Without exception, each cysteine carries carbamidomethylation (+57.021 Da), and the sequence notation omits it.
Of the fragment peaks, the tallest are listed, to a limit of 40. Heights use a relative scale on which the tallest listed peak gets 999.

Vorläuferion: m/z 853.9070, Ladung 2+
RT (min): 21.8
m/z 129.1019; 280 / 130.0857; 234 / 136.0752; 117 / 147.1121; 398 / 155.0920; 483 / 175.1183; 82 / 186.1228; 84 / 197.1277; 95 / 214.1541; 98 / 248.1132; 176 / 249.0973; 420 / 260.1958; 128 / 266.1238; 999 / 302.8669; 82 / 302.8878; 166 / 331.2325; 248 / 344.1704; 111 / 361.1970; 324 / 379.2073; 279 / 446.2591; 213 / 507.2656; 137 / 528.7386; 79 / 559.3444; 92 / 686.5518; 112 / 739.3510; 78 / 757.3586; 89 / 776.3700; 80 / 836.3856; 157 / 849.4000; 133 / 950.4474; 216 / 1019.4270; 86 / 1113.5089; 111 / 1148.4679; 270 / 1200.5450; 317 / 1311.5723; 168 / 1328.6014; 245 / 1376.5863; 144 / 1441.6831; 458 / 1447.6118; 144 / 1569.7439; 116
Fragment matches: none
Suggested sequence: none found
Neutral mass: 1705.799 Da

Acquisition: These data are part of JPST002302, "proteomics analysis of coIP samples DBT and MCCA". The sample analysed here came from Mus musculus. Conditions of this sample: genotype: wild type; treatment: anti-MCCA antibody pull-down. Cleavage enzyme: trypsin. Which instrument and fragmentation? Q Exactive and HCD.